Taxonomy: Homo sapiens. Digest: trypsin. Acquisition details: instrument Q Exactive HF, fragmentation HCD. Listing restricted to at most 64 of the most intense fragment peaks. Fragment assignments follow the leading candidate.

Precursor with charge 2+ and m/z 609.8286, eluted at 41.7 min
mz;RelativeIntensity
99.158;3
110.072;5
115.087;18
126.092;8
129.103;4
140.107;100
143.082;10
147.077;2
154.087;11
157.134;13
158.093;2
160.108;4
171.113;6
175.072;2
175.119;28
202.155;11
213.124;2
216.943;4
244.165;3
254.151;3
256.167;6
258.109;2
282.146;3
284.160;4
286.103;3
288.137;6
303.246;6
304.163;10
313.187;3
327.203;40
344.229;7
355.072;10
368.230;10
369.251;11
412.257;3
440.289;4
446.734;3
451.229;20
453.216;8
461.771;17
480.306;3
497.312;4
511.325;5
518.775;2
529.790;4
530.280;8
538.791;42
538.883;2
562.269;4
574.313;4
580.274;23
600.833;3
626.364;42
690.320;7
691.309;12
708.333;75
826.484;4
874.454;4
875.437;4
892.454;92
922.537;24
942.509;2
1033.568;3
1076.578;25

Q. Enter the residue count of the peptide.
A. 9 residues.

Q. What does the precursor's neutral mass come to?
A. Computed: 1217.643 Da. Method: (m/z − 1.00728) × 2.

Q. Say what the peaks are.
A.
175.119	y1
304.163	y2
451.229	y3
580.274	y4
708.333	y5
892.454	y6
446.734	y6 2+
1076.578	y7
538.791	y7 2+
574.313	y8 2+
143.082	b2
327.203	b3
511.325	b4
256.167	b4 2+
158.093	y1-NH3
690.320	y5-H2O
691.309	y5-NH3
529.790	y7-H2O 2+
530.280	y7-NH3 2+
115.087	a2
258.109	int QE
313.187	int K[+56.0262]Q
369.251	int K[+56.0262]K[+56.0262]
440.289	int AK[+56.0262]K[+56.0262]
497.312	int K[+56.0262]K[+56.0262]Q

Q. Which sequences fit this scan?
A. AAK[+56.0262]K[+56.0262]QEFER (0.90)

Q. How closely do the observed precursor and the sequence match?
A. That is an error of +1.8 ppm, since the calculated m/z is 609.8275.

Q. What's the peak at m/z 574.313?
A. The peak at m/z 574.313 is the ion y8 2+, which here means the last 8 residues (AKKQEFER), charge 2+.